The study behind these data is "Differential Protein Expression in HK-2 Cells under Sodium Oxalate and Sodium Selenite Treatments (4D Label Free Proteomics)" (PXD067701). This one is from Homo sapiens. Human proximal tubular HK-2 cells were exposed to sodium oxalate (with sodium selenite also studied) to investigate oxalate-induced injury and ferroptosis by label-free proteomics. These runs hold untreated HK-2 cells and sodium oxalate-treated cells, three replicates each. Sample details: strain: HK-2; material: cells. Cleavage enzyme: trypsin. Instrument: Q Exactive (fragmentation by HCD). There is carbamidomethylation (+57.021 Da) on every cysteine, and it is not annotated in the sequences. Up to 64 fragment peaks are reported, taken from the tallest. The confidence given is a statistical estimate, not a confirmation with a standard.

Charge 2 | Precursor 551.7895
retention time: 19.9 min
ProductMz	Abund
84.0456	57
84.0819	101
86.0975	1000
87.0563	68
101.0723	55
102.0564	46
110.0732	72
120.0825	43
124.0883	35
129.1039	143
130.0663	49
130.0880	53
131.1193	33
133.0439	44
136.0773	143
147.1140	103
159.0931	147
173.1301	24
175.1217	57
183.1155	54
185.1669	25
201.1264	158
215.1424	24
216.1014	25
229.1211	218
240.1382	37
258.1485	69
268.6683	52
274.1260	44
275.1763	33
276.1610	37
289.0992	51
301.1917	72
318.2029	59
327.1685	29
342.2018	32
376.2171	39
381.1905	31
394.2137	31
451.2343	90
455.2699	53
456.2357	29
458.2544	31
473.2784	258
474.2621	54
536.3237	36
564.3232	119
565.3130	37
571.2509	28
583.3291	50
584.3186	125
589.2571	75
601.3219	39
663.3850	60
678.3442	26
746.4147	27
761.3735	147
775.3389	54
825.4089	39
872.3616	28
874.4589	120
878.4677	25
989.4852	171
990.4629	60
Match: IDLCQPTQK
Assignment confidence: secure
Modifications: only the fixed ones
Error: +14.1 ppm
Intensity explained: 62%
Bonds covered: 7 of 8
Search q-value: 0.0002
Protein: Structural maintenance of chromosomes protein 1A (SMC1A, Q14683)
Neutral mass: 1101.564 Da
Cleavage: one end was not made by the enzyme
Labelled peaks: 84.0456 (imm(Q-NH3)), 84.0819 (imm(K-NH3)), 86.0975 (imm(L/I)), 101.0723 (imm(Q)), 129.1039 (y1-H2O), 130.0880 (y1-NH3), 133.0439 (imm(C(cam))), 147.1140 (y1), 201.1264 (a2), 229.1211 (b2), 258.1485 (y2-NH3), 274.1260 (internal LC), 275.1763 (y2), 289.0992 (internal CQ), 327.1685 (internal QPT), 342.2018 (b3), 376.2171 (y3), 381.1905 (y6^2), 455.2699 (y4-H2O), 473.2784 (y4), 583.3291 (y5-H2O), 584.3186 (y5-NH3), 761.3735 (y6), 874.4589 (y7), 989.4852 (y8)